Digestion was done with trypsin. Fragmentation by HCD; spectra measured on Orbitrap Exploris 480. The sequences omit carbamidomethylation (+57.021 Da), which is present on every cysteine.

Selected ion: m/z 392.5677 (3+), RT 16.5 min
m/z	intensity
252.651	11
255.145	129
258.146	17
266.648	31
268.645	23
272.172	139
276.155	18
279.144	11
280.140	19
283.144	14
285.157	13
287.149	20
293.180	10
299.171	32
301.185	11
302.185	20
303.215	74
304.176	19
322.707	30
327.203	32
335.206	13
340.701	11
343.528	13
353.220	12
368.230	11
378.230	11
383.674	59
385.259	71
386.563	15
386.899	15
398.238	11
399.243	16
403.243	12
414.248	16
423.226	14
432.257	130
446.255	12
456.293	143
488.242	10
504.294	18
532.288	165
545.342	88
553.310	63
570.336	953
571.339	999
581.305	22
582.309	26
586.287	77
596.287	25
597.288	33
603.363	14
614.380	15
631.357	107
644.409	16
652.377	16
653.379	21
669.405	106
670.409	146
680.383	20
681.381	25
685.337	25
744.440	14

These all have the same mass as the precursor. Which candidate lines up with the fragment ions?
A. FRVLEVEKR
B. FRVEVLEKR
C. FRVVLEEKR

Choice B (FRVEVLEKR). Looking at matched b and y ions, we get 5 for A, 11 for B and 5 for C.

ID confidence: 0.99
Interpreted peaks:
y2	303.215
y3	432.257
y4	545.342
y5	644.409
y5^2+	322.707
b2	304.176
b3	403.243
b4	532.288
b4^2+	266.648
b5	631.357
b6	744.440
y3-H2O	414.248
b2-NH3	287.149
a4	504.294
a5	603.363
precursor-H2O^3+	386.563
precursor-H2O^3+ isotope	386.899